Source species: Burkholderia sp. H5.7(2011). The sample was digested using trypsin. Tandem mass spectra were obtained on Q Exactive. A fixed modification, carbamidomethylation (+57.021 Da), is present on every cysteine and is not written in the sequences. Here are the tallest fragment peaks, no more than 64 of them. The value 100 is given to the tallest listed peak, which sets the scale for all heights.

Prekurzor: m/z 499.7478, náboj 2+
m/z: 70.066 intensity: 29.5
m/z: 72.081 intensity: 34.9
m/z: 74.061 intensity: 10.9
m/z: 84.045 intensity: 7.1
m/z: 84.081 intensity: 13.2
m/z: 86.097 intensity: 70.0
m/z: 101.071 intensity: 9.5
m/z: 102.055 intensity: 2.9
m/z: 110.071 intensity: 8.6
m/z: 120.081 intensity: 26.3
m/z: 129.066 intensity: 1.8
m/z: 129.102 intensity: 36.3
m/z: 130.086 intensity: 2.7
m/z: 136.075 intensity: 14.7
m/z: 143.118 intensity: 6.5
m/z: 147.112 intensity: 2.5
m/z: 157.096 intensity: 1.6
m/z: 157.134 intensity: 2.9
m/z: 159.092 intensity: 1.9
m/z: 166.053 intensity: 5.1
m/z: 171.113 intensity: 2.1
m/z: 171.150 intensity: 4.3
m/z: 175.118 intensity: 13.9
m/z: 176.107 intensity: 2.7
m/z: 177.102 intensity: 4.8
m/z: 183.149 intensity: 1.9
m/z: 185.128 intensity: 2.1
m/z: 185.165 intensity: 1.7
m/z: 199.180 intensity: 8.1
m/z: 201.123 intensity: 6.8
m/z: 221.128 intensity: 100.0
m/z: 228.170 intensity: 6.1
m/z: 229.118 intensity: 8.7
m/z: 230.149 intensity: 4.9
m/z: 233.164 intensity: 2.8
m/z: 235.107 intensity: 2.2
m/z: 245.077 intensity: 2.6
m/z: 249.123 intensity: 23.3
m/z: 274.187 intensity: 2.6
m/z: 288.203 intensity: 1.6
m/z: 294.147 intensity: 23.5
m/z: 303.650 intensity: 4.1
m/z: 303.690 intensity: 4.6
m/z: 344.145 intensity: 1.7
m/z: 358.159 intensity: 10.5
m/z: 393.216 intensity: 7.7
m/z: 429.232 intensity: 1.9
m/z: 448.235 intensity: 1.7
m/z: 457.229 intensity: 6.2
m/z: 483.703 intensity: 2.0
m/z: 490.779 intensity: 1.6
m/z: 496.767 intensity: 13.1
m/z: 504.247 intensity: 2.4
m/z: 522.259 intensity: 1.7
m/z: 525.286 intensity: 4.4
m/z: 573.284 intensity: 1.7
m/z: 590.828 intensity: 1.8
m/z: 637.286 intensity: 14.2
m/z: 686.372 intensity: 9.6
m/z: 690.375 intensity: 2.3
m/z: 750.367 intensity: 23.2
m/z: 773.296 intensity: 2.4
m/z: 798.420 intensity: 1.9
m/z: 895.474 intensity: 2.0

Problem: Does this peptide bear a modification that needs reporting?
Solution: Yes: oxidation on M8.

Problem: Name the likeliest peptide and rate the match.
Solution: TFLDEVKM[+15.9949]
Reliability: 99%

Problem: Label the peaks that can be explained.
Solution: 221.128 a2, 86.097 immonium L/I, 72.081 immonium V, 120.081 immonium F, 294.147 y2, 249.123 b2, 750.367 y6, 637.286 y5, 84.081 immonium K-NH3, 74.061 a1, 358.159 int LDE, 686.372 y6-CH4SO, 229.118 int LD, 393.216 y3, 84.045 immonium E-H2O, 201.123 int LD-CO, 457.229 int LDEV, 228.170 int VK, 166.053 y1, 230.149 y2-CH4SO, 102.055 immonium E, 245.077 int DE, 504.247 y4-H2O, 344.145 int DEV, 573.284 y5-CH4SO, 522.259 y4

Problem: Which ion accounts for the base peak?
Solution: Identity of m/z 221.128: a2 - the first 2 residues (TF), charge 1+, minus CO.

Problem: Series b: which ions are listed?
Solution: b2.